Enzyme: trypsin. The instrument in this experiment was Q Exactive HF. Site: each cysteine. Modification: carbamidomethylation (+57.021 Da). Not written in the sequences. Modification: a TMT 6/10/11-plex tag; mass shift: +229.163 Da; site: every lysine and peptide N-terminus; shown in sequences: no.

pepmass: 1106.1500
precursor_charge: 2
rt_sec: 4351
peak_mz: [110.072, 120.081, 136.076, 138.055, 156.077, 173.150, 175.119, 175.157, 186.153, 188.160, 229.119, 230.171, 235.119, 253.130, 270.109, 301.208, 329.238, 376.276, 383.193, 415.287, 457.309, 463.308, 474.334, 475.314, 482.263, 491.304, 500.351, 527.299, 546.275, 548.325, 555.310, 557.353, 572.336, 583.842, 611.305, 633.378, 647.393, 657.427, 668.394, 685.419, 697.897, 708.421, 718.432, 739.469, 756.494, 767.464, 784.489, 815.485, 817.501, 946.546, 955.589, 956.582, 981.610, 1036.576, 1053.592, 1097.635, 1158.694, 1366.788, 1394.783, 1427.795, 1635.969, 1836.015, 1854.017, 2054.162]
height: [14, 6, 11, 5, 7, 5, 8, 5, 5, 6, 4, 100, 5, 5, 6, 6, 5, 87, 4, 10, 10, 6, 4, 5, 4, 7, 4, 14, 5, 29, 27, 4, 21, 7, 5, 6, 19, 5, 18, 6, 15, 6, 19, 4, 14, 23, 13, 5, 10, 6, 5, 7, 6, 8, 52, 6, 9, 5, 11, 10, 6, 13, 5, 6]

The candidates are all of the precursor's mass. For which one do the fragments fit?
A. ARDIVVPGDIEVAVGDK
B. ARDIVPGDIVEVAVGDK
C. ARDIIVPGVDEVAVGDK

B, i.e. ARDIVPGDIVEVAVGDK. Count of matched b and y ions: 17 for A, 21 for B and 15 for C.

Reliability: confident, 99%
Annotation:
ion	m/z
y1	376.276
y2	491.304
y3	548.325
y4	647.393
y5	718.432
y6	817.501
y7	946.546
y9	1158.694
y12	1427.795
b1	301.208
b2	457.309
b3	572.336
b4	685.419
b5	784.489
b8	1053.592
b8++	527.299
b9++	583.842
b10++	633.378
b11	1394.783
b11++	697.897
b16	1836.015
b3-NH3	555.310
b4-NH3	668.394
b5-NH3	767.464
a4	657.427
a5	756.494
a11	1366.788
prec-NH3++	1097.635
internal-DI	229.119
internal-PGD	270.109
internal-PGDI	383.193
internal-PGDIV	482.263
internal-PGDIVE	611.305
whole tag	230.171